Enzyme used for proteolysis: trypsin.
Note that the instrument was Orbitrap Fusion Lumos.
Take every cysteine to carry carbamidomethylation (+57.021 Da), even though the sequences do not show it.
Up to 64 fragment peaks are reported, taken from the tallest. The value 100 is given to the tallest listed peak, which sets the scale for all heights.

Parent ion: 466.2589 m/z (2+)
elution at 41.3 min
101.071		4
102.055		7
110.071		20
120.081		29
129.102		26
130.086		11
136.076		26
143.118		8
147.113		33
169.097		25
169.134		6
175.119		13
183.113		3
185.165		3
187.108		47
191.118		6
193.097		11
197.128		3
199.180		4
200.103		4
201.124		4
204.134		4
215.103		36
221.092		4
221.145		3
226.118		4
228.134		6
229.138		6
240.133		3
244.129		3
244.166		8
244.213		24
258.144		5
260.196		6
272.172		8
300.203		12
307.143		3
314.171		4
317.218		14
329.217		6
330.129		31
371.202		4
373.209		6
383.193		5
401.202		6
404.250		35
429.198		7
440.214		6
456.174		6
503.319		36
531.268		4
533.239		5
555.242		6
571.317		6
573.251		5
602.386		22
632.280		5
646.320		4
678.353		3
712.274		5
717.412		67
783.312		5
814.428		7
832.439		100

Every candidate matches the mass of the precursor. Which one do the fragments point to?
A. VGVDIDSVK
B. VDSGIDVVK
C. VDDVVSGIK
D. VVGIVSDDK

C.

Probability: 0.99
Annotated peaks: 129.10 (y1-H2O) | 130.09 (y1-NH3) | 147.11 (y1) | 187.11 (a2) | 215.10 (b2) | 226.12 (int. VSG-H2O) | 240.13 (int. SGI-H2O) | 244.13 (int. VSG) | 258.14 (int. SGI) | 260.20 (y2) | 314.17 (int. DVV) | 317.22 (y3) | 330.13 (b3) | 401.20 (a4) | 404.25 (y4) | 429.20 (b4) | 503.32 (y5) | 602.39 (y6) | 717.41 (y7) | 814.43 (y8-H2O) | 832.44 (y8)